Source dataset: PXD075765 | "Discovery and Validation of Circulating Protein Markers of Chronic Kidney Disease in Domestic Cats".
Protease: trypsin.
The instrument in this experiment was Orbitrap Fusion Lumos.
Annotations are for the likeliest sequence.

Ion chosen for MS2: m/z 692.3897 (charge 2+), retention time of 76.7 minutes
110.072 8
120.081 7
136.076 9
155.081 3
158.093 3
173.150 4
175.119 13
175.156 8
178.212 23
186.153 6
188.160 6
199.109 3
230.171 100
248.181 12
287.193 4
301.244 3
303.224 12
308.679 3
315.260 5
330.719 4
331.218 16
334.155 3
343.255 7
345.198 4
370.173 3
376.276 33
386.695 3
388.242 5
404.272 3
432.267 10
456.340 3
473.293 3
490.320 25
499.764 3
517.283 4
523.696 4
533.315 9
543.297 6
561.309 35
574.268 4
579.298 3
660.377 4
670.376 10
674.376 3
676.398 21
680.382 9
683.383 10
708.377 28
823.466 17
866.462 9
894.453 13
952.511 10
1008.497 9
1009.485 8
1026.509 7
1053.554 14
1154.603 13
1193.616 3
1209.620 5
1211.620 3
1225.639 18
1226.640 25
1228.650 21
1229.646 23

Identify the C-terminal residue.
Lysine, symbol K.

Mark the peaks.
120.081: F immonium, 230.171: intact tag, 303.224: a1, 331.218: b1, 376.276: y1, 404.272: a2, 432.267: b2, 473.293: y2-NH3, 490.320: y2, 533.315: a3, 543.297: b3-H2O, 561.309: b3, 676.398: y3, 680.382: a4, 683.383: prec-H2O²⁺, 708.377: b4, 823.466: y4, 866.462: a5, 894.453: b5, 952.511: y5, 1008.497: b6, 1053.554: y6

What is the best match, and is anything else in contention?
1. [+229.1629]-TTEFWNK[+229.1629] (confidence 99%)

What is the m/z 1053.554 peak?
The peak at m/z 1053.554 belongs to y6, i.e. the last 6 residues (TEFWNK), charge 1+.

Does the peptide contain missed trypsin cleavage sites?
No, none.